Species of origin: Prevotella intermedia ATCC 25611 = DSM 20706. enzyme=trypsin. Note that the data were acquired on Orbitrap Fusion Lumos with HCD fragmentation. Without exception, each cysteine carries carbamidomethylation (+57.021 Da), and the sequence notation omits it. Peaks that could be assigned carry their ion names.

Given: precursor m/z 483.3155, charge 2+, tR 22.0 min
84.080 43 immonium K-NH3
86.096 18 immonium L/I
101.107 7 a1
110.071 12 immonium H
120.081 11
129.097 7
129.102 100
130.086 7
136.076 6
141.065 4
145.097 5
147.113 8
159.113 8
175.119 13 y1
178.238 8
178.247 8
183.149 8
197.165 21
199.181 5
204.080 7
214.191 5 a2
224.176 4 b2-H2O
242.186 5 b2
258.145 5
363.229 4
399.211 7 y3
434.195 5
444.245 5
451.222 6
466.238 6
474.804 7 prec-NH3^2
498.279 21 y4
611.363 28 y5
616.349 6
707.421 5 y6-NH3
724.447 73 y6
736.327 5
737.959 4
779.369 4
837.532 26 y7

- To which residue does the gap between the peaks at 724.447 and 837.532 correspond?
  The difference is 113.085, which corresponds to leucine or isoleucine (L/I), residue mass 113.084.

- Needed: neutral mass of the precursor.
  Neutral mass: 964.616 Da; formula: (m/z − 1.00728) × 2.

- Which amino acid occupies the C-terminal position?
  The residue is arginine (R).

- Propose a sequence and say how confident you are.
  1) KILLVHSR (confidence 99%)